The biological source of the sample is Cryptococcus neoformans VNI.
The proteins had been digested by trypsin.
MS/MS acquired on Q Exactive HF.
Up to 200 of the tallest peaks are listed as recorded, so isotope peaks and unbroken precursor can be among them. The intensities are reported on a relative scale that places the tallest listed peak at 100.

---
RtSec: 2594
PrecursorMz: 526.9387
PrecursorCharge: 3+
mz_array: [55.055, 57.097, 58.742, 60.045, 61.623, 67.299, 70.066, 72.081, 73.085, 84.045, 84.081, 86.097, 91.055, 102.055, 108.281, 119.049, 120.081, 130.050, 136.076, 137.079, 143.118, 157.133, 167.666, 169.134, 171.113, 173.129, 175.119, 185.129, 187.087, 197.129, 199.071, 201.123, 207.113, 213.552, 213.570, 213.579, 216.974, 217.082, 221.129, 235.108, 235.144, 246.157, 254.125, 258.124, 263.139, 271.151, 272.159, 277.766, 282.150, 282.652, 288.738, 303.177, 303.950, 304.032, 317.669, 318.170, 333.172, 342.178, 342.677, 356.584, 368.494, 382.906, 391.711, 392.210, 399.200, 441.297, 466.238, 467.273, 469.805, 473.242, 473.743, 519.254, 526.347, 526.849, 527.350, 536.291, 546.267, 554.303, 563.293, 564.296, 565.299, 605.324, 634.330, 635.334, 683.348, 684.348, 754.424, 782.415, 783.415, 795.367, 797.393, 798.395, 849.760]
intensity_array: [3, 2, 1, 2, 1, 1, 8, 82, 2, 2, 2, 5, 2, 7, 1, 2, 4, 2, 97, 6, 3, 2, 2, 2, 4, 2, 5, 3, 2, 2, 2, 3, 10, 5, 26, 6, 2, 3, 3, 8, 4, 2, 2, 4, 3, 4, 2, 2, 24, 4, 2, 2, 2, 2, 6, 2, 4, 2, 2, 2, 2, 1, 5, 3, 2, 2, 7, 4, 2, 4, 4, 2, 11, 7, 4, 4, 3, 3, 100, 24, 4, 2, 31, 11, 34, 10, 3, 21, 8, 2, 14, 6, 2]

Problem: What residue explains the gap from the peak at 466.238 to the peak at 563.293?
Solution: They sit 97.055 apart, and that matches proline (P) (residue mass 97.053).

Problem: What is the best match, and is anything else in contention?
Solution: NRPVSEVYAPYQR
Match probability: 99%

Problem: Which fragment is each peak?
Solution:
| m/z | ion |
|---|---|
| 563.293 | y4 |
| 136.076 | immonium Y |
| 72.081 | immonium V |
| 683.348 | b6 |
| 634.330 | y5 |
| 282.150 | y4(2+) |
| 564.296 | y4 M+1 |
| 782.415 | b7 |
| 797.393 | y6 |
| 635.334 | y5 M+1 |
| 684.348 | b6 M+1 |
| 207.113 | internal YA-CO |
| 235.108 | internal YA |
| 783.415 | b7 M+1 |
| 70.066 | immonium P |
| 466.238 | y3 |
| 102.055 | immonium E |
| 798.395 | y6 M+1 |
| 317.669 | y5(2+) |
| 137.079 | immonium Y M+1 |
| 175.119 | y1 |
| 391.711 | b7(2+) |
| 282.652 | y4(2+) M+1 |
| 235.144 | internal VY-CO |
| 565.299 | y4 M+2 |
| 473.242 | b8(2+) |
| 536.291 | b5-H2O |
| 333.172 | b6-H2O(2+) |
| 467.273 | b4 |
| 473.743 | b8(2+) M+1 |
| 271.151 | b2 |
| 263.139 | internal VY |
| 554.303 | b5 |
| 217.082 | internal SE |
| 754.424 | a7 |
| 392.210 | b7(2+) M+1 |
| 546.267 | y4-NH3 |
| 342.178 | b6(2+) |
| 197.129 | internal PV |
| 169.134 | internal PV-CO |
| 254.125 | b2-NH3 |
| 84.045 | immonium E-H2O |
| 303.177 | y2 |
| 73.085 | immonium V M+1 |
| 399.200 | y6(2+) |
| 60.045 | immonium S |
| 318.170 | y5(2+) M+1 |
| 199.071 | internal SE-H2O |
| 342.677 | b6(2+) M+1 |

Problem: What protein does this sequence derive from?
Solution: Catalase (CNAG_05256, J9VJW0), residues 360 to 372.